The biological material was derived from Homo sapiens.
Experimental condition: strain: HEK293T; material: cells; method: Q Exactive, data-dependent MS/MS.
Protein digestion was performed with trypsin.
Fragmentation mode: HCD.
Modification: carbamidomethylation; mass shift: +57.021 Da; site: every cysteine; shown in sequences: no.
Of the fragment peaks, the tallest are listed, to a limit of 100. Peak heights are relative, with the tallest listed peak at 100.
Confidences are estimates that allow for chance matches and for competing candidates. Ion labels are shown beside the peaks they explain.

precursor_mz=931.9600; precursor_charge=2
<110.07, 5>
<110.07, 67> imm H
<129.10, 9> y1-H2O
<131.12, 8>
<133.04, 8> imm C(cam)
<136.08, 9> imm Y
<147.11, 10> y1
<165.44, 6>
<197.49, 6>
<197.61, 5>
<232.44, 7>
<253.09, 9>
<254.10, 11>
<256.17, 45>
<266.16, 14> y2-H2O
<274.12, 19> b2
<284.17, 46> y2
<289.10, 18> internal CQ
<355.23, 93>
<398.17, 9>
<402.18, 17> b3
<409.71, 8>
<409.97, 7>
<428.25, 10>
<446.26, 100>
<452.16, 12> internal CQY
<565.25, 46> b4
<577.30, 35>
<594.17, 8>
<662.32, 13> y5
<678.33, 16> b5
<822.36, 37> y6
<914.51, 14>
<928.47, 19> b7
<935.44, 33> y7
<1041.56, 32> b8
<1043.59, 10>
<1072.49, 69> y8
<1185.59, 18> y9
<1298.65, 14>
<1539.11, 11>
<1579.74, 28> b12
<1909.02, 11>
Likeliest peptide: ICQYLLHLCSYQHK
Match confidence: 99%
PTMs: only the fixed ones
Monoisotopic mass: 1861.8967 Da
Explained intensity: 56%
Cleavages seen: 10 of 13
Protein: Tyrosine-protein phosphatase non-receptor type 13 (PTPN13, Q12923)
Position in protein: 853-866
Protein's organism: Homo sapiens
Neutral mass: 1861.905 Da
Residues whose order the peaks leave open: I1-C2, S10-Q12